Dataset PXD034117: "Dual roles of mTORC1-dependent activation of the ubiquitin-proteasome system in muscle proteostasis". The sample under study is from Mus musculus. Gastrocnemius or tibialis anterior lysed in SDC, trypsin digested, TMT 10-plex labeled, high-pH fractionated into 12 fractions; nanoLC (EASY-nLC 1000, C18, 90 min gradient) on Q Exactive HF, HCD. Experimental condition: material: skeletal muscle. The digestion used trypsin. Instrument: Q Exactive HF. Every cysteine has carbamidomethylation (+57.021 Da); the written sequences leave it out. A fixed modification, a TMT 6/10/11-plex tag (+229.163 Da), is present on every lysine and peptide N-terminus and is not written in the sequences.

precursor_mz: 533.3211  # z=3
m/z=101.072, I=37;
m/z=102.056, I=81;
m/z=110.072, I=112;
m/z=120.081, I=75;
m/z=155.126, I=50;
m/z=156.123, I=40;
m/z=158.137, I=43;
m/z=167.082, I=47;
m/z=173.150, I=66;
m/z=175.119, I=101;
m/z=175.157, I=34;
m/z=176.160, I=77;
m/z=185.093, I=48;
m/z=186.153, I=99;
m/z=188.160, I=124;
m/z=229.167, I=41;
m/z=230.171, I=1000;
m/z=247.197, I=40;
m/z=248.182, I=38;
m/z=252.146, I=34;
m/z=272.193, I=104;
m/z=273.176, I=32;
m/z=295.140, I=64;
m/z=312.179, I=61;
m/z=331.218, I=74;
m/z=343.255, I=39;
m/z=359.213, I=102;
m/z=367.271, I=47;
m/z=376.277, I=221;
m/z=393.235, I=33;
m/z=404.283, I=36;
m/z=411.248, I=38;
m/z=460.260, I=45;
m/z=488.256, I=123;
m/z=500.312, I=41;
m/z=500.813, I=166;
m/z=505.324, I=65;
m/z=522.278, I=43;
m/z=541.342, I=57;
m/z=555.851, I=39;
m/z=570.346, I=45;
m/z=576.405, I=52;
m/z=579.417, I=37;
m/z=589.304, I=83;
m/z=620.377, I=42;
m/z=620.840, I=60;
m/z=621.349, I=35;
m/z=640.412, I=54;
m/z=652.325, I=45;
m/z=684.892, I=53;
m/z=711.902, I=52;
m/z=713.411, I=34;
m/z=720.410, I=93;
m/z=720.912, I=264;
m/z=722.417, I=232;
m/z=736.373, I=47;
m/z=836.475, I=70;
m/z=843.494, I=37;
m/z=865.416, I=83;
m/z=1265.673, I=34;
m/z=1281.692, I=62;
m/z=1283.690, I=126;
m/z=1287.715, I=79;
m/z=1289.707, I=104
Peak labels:
m/z 230.17: tag ion
m/z 376.28: y1
m/z 488.26: b2
m/z 359.21: b1
m/z 865.42: b5
m/z 589.30: b3
m/z 102.06: Imm-E
m/z 120.08: Imm-F
m/z 331.22: a1
m/z 505.32: y4++
m/z 736.37: b4
m/z 367.27: y2++
m/z 460.26: a2
m/z 620.38: y6++
m/z 555.85: y5++
Possible sequences:
1) EETFEKK | 99%
Mods: only the fixed ones; Chemical formula: C64[13C]12H123N12[15N]3O21; Theoretical neutral mass: 1596.9332 Da; Share of listed intensity explained: 39%; Source protein: Myomesin-1 (Myom1, Q62234); Residues: 214-220; Protein's organism: Mus musculus; Observed mass: 1596.941 Da; Residues the ladder does not order: none